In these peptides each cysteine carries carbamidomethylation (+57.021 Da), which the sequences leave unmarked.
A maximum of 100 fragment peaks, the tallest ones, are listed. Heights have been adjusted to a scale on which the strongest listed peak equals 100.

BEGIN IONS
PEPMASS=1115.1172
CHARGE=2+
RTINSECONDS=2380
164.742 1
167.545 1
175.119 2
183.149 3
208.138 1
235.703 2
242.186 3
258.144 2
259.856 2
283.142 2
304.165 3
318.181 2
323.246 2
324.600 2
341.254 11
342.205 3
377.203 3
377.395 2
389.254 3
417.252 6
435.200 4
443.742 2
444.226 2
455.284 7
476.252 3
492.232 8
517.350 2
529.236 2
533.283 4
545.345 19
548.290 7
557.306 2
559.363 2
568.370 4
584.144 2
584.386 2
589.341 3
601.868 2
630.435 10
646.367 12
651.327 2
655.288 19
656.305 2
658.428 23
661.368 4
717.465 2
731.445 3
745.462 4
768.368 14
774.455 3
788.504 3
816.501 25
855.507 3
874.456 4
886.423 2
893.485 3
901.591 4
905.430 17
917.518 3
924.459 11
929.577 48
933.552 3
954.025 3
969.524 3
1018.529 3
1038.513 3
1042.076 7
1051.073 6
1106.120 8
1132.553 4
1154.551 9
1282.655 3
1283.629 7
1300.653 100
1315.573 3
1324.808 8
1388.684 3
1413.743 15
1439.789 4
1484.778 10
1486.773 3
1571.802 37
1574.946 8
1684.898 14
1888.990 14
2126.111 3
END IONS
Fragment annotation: 1300.653 -> y11; 929.577 -> b9; 1571.802 -> y14; 816.501 -> b8; 658.428 -> b6; 655.288 -> y5; 545.345 -> b5; 905.430 -> y7; 1413.743 -> y12; 1684.898 -> y15; 1888.990 -> y17; 768.368 -> y6; 646.367 -> PANIHI internal; 341.254 -> b3; 630.435 -> a6; 1484.778 -> y13; 1574.946 -> b15; 1106.120 -> p-H2O²⁺; 1324.808 -> b13; 492.232 -> y4; 1283.629 -> y11-NH3; 1042.076 -> b19²⁺; 417.252 -> LVGF internal; 1051.073 -> y19²⁺; 533.283 -> PANIH internal; 745.462 -> b7; 901.591 -> a9; 1132.553 -> y9; 731.445 -> b14²⁺; 1018.529 -> y8; 377.203 -> y3; 304.165 -> VGF internal; 242.186 -> b2; 1282.655 -> y11-H2O; 788.504 -> a8; 323.246 -> b3-H2O; 517.350 -> a5; 318.181 -> GFI internal; 717.465 -> a7; 258.144 -> y2-H2O; 283.142 -> PAN internal
Interpretation: KLVGFISAIPANIHIYDTEK
Reliability: 0.99
Mods: none; Mass error: -0.3 ppm; Intensity explained: 78%

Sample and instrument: Taxonomy: Homo sapiens. Conditions of this sample: run type: fraction series; strain: MHCC97H; material: cells; health: hepatocellular carcinoma; method: Q Exactive, data-dependent LC-MS/MS; fraction: fraction 18. Which fragmentation method? HCD.